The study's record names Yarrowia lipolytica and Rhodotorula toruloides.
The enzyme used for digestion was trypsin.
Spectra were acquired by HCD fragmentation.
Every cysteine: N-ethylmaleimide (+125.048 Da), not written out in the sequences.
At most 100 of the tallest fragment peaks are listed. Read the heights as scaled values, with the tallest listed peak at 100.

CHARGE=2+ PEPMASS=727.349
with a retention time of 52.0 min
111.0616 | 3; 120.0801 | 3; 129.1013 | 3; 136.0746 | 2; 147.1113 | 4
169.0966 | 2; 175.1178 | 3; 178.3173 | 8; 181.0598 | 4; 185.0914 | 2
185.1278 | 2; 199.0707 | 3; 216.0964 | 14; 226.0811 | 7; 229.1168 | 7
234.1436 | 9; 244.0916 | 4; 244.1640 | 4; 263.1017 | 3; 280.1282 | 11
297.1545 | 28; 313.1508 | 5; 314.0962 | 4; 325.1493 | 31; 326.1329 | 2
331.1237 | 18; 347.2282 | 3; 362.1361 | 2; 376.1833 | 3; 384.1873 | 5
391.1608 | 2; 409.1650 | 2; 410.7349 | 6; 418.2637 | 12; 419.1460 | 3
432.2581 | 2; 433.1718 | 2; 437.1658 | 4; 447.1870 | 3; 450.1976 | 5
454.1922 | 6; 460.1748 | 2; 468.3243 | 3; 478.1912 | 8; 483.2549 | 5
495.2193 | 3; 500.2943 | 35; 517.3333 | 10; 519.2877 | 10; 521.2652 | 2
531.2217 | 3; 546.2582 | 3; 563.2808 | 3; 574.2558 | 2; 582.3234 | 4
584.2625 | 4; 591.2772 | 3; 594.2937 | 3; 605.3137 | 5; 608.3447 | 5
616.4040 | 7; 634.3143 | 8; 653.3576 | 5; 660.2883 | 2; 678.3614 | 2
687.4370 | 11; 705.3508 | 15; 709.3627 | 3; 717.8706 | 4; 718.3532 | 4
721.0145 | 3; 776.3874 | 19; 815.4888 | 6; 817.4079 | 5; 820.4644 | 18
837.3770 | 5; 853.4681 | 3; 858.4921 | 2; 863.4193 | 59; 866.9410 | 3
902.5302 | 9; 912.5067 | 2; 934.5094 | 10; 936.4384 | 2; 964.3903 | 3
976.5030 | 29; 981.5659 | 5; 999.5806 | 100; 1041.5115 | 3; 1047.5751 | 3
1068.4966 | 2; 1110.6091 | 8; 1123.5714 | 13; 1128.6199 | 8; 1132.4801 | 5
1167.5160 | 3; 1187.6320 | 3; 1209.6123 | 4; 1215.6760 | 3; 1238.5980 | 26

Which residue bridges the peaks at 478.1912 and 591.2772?
For a gap of 113.0860, the match is leucine or isoleucine (L/I), with residue mass 113.0841.

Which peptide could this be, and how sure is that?
SQDFLSAADSASVR (0.99)

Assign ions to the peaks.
{"120.0801": "immonium F", "175.1178": "y1", "199.0707": "b2-NH3", "216.0964": "b2", "314.0962": "b3-NH3", "331.1237": "b3", "376.1833": "internal DFL", "391.1608": "internal QDF", "432.2581": "y4", "450.1976": "a4", "478.1912": "b4", "519.2877": "y5", "563.2808": "a5", "591.2772": "b5", "634.3143": "y6", "705.3508": "y7", "776.3874": "y8", "863.4193": "y9", "976.5030": "y10", "1123.5714": "y11", "1238.5980": "y12"}